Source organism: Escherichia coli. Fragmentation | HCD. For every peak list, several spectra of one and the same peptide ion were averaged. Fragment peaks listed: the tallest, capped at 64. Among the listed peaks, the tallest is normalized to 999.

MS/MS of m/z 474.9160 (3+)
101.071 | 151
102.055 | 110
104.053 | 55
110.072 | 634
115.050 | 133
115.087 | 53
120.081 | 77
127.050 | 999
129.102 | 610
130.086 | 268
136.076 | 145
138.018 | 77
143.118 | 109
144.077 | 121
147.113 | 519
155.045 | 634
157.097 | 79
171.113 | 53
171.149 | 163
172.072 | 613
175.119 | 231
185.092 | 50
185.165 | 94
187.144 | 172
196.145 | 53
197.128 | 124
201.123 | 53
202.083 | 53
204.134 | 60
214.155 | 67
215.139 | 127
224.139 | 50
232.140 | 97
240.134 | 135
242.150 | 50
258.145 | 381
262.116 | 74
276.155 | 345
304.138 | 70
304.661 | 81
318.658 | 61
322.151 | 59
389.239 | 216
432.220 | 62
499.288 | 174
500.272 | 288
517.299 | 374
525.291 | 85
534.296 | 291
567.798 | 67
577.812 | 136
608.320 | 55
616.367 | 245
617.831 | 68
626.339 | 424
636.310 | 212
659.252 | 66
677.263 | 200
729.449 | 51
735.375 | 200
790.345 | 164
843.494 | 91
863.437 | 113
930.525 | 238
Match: GNPSHSNLVQIEK
ID confidence: confident
Chemical formula: C60H99N19O21; Calculated mass: 1421.7263 Da; Explained intensity: 68%; Backbone bonds with an ion: 11 of 12; Protein: Probable dimethyl sulfoxide reductase chain YnfF (ynfF, P77783); Residues the ladder does not order: G1-N2
Explained peaks:
101.07: immonium Q
102.06: immonium E
110.07: immonium H
129.10: y1-H2O
130.09: y1-NH3
144.08: a2
147.11: y1
155.05: b2-NH3
157.10: int. PS-CO
172.07: b2
185.09: int. PS
202.08: int. SN
214.16: int. QI-CO
242.15: int. QI
258.15: y2-H2O
276.16: y2
304.14: int. PSH-H2O
322.15: int. PSH
389.24: y3
499.29: y4-H2O
500.27: y4-NH3
517.30: y4
525.29: y9-H2O^2
534.30: y9^2
577.81: y10^2
616.37: y5
617.83: y11-NH3^2
626.34: y11^2
636.31: int. PSHSNL
677.26: b7-NH3
729.45: y6
790.35: b8-NH3
843.49: y7
930.53: y8